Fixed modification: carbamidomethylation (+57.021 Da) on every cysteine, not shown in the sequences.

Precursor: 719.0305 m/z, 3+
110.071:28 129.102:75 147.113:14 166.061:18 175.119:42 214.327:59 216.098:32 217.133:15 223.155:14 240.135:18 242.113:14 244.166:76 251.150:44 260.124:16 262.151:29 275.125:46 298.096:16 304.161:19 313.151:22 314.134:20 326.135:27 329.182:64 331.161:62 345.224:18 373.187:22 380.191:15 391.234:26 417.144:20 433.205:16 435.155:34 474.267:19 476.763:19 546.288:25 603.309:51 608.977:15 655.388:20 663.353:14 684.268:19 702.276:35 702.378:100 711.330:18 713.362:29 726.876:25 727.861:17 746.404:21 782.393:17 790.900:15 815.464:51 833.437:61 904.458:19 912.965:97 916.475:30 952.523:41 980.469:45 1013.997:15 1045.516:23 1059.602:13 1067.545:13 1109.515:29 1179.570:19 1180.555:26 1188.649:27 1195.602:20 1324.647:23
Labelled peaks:
175.12 → y(1)
345.22 → y(3)
474.27 → y(4)
603.31 → y(5)
702.38 → y(6)
815.46 → y(7)
952.52 → y(8)
476.76 → y(8)++
1067.55 → y(9)
1195.60 → y(10)
1324.65 → y(11)
726.88 → y(12)++
790.90 → y(13)++
912.97 → y(15)++
608.98 → y(15)+++
1014.00 → y(17)++
331.16 → b(3)
782.39 → y(13)-NH3++
904.46 → y(15)-NH3++
313.15 → b(3)-H2O
314.13 → b(3)-NH3
713.36 → prec-NH3+++
373.19 → int. PFQ
110.07 → immonium H
Possible sequences:
1. KSDPFQKEQDHLVEEVAR (0.99)
Modified residues: none; Precursor mass error: -0.4 ppm; Explained intensity: 41%; Observed mass: 2154.070 Da

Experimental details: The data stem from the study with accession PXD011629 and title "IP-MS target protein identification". Proteins were proteolysed with trypsin. How were the ions fragmented? By HCD.